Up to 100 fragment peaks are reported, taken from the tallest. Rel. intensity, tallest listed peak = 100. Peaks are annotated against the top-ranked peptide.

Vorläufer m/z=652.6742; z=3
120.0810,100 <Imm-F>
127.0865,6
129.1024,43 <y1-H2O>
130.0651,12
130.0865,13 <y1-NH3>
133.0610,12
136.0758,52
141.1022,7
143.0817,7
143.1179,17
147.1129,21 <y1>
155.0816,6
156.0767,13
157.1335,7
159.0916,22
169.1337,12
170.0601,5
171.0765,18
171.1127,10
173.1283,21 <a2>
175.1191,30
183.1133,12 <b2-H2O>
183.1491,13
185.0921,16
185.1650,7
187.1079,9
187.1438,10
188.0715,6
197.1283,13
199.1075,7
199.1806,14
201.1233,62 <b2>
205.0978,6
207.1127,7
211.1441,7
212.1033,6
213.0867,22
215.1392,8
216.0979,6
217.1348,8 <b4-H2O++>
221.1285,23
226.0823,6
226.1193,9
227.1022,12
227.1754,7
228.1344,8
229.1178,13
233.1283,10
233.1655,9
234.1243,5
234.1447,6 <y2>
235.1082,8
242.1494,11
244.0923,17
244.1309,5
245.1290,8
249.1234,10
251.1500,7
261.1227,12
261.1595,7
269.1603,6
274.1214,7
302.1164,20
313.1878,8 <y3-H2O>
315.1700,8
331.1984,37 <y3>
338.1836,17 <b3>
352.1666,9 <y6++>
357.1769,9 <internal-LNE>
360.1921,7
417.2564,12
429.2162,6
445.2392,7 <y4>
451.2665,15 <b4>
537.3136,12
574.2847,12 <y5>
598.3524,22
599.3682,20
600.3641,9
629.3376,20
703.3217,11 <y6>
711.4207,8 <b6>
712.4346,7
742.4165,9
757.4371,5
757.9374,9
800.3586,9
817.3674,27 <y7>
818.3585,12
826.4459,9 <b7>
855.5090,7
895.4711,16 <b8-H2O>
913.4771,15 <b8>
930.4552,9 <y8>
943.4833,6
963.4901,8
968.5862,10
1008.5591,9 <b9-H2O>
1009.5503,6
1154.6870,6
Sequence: SIHLFIDSLLNEENPSK
Estimated confidence: very high, 99%
Modified residues: none
Elemental formula: C87H138N22O29
Calculated monoisotopic mass: 1955.0000 Da
Error: +0.4 ppm
Bond coverage: 14 of 16
Protein match: Lipoprotein lipase (Lpl, P11152)
Observed mass: 1955.001 Da

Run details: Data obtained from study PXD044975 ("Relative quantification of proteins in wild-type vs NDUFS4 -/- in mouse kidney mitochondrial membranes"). Organism: Mus musculus. Experimental condition: material: kidney mitochondrial membranes; genotype: wild type; health: healthy; time: age 4-5 weeks. Proteins were proteolysed with trypsin. The mass spectrometer used was Q Exactive HF, with HCD as the fragmentation method.